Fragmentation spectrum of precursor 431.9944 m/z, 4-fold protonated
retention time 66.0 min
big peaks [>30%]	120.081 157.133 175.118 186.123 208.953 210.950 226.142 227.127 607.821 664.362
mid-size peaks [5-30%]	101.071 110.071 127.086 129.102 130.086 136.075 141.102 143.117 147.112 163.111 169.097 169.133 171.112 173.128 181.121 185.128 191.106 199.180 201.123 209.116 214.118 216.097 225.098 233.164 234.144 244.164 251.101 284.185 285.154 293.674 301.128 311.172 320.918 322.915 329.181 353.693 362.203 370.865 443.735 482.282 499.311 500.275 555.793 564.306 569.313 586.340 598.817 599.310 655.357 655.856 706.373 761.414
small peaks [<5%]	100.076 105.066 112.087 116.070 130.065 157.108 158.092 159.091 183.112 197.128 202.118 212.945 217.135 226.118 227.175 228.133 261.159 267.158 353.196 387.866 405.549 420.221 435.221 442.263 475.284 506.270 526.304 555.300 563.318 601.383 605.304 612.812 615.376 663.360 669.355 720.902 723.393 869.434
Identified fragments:
m/z 175.118: y1
m/z 499.311: y4
m/z 586.340: y5
m/z 293.674: y5^2
m/z 723.393: y6
m/z 362.203: y6^2
m/z 443.735: y7^2
m/z 500.275: y8^2
m/z 564.306: y9^2
m/z 607.821: y10^2
m/z 405.549: y10^3
m/z 664.362: y11^2
m/z 720.902: y12^2
m/z 214.118: b2
m/z 285.154: b3
m/z 157.108: y1-H2O
m/z 158.092: y1-NH3
m/z 482.282: y4-NH3
m/z 569.313: y5-NH3
m/z 706.373: y6-NH3
m/z 353.196: y6-H2O^2
m/z 353.693: y6-NH3^2
m/z 869.434: y7-NH3
m/z 435.221: y7-NH3^2
m/z 555.300: y9-H2O^2
m/z 555.793: y9-NH3^2
m/z 598.817: y10-H2O^2
m/z 599.310: y10-NH3^2
m/z 655.357: y11-H2O^2
m/z 655.856: y11-NH3^2
m/z 186.123: a2
m/z 141.102: internal-PA-CO
m/z 143.117: internal-VA-CO
m/z 157.133: internal-AL-CO
m/z 169.097: internal-PA
m/z 171.112: internal-VA
m/z 173.128: internal-LS-CO
m/z 183.112: internal-LS-H2O
m/z 185.128: internal-AL
m/z 199.180: internal-LL-CO
m/z 201.123: internal-LS
m/z 216.097: internal-SQ
m/z 225.098: internal-HS
m/z 227.175: internal-LL
m/z 301.128: internal-YH
m/z 311.172: internal-LSQ-H2O
m/z 329.181: internal-LSQ
m/z 442.263: internal-LLSQ
m/z 101.071: Q immonium
m/z 110.071: H immonium
m/z 112.087: R-NH3 immonium
m/z 136.075: Y immonium
Matches:
- NVALLSQLYHSPARR, 99%
Modified residues: none
Calculated monoisotopic mass: 1723.9482 Da
Explained intensity: 62%
Bond coverage: 11 of 14
From protein: ELAV-like protein 1 (ELAVL1, Q15717)
Protein positions: 192-206
Stretches of unproven order: N1-V2, P12-R14

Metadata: The sample was prepared from Homo sapiens. Recorded for this sample: material: peripheral blood mononuclear cells; treatment: untreated control; extract: nuclear proteins; method: Q Exactive LC-MS/MS. The peptides come from proteins digested with trypsin. MS/MS fragmentation: HCD.